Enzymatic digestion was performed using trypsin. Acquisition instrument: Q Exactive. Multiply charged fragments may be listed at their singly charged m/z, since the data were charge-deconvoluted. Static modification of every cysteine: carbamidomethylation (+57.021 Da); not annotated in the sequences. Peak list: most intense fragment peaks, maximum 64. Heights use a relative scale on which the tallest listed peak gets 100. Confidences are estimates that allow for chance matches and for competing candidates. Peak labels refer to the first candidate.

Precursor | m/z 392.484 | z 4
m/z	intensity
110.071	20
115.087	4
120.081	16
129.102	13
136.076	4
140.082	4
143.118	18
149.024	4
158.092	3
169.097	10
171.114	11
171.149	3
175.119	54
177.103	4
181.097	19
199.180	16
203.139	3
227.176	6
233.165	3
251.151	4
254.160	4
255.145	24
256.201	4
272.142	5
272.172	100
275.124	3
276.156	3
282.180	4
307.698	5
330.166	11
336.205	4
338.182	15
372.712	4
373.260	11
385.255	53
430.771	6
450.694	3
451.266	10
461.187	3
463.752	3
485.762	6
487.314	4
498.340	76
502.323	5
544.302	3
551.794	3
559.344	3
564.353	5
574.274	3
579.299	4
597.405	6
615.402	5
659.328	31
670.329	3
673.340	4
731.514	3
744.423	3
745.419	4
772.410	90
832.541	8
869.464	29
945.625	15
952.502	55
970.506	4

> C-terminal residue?
Arginine, symbol R.

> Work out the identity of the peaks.
175.12: y1 +R
272.17: y2 +P
385.26: y3 +I
498.34: y4 +I
597.41: y5 +V
336.21: b3 +VVH
544.30: b5 +HA
659.33: b6 +D
330.17: b6^2
772.41: b7 +L
869.46: b8 +P
970.51: b9 +T
485.76: b9^2
158.09: y1-17
254.16: y2-18
255.15: y2-17
952.50: b9-18
171.15: a2
199.18: internal II-28
227.18: internal II
275.12: internal HH
461.19: internal HHAD
110.07: imm(H)

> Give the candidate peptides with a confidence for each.
VVHHADLPTVIIPR (99%)